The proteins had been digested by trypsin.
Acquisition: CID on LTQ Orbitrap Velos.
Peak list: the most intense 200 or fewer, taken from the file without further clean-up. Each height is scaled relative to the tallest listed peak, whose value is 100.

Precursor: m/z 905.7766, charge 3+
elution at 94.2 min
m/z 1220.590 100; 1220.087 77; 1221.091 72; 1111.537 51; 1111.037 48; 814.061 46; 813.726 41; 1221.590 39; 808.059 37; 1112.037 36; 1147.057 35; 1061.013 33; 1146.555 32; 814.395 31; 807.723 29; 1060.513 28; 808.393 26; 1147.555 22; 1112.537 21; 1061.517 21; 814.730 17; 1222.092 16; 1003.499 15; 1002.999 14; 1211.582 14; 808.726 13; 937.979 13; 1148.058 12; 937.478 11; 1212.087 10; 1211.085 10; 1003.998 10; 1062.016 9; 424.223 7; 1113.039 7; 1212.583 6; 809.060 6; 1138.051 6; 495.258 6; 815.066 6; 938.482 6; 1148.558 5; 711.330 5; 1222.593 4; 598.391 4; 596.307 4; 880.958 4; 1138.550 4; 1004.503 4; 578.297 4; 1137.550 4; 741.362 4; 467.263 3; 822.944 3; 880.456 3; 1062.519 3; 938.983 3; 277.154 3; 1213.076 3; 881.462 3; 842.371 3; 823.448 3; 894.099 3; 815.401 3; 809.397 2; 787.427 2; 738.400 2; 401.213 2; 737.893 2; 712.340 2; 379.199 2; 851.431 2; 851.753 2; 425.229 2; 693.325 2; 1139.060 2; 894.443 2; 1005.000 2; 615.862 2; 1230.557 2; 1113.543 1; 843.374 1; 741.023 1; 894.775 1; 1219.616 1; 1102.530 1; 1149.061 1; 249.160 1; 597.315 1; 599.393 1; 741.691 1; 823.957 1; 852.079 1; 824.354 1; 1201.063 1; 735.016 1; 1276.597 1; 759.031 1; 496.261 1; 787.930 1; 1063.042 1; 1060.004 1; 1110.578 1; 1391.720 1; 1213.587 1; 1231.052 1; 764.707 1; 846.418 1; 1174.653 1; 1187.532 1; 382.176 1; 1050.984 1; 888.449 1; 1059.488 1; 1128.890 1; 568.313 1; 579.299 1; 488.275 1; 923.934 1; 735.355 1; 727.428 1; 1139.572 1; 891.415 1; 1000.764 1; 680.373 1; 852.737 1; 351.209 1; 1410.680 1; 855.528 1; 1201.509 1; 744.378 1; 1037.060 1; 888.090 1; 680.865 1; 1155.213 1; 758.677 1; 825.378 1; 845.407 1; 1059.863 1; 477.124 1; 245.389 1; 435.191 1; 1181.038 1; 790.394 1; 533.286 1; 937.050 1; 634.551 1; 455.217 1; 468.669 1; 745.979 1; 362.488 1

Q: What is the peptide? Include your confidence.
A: YIFATDMNDAVN[Deamidated]Q[Deamidated]FVEKEPGVVVK (secure)

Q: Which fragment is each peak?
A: 249.16 is a2; 277.15 is b2; 424.22 is b3; 425.23 is b3 iso1; 467.26 is a4; 495.26 is b4; 496.26 is b4 iso1; 568.31 is a5; 578.30 is b5-18; 579.30 is b5-18 iso1; 596.31 is b5; 597.32 is b5 iso1; 598.39 is y6; 599.39 is y6 iso1; 615.86 is y11^2+; 680.37 is y12^2+; 693.33 is b6-18; 711.33 is b6; 727.43 is y7; 737.89 is y13^2+; 738.40 is y13^2+ iso1; 764.71 is y21^3+; 787.43 is y14^2+; 787.93 is y14^2+ iso1; 813.73 is y22^3+; 814.06 is y22^3+ iso1; 814.40 is y22^3+ iso2; 814.73 is y22^3+ iso3; 822.94 is y15^2+; 823.45 is y15^2+ iso1; 823.96 is y15^2+ iso2; 842.37 is b7; 843.37 is b7 iso1; 855.53 is y8; 880.46 is y16^2+; 880.96 is y16^2+ iso1; 881.46 is y16^2+ iso2; 937.48 is y17^2+; 937.98 is y17^2+ iso1; 938.48 is y17^2+ iso2; 938.98 is y17^2+ iso3; 1003.00 is y18^2+; 1003.50 is y18^2+ iso1; 1004.00 is y18^2+ iso2; 1004.50 is y18^2+ iso3; 1060.51 is y19^2+; 1061.01 is y19^2+ iso1; 1061.52 is y19^2+ iso2; 1062.02 is y19^2+ iso3; 1102.53 is y20-17^2+; 1111.04 is y20^2+; 1111.54 is y20^2+ iso1; 1112.04 is y20^2+ iso2; 1112.54 is y20^2+ iso3; 1137.55 is y21-18^2+; 1138.05 is y21-17^2+; 1138.55 is y21-17^2+ iso1; 1139.06 is y21-17^2+ iso2; 1139.57 is y21-17^2+ iso3; 1146.56 is y21^2+; 1147.06 is y21^2+ iso1; 1147.56 is y21^2+ iso2; 1148.06 is y21^2+ iso3; 1211.09 is y22-18^2+; 1211.58 is y22-18^2+ iso1; 1212.09 is y22-18^2+ iso2; 1212.58 is y22-18^2+ iso3; 1220.09 is y22^2+; 1220.59 is y22^2+ iso1; 1221.09 is y22^2+ iso2; 1221.59 is y22^2+ iso3; 1276.60 is b23-17^2+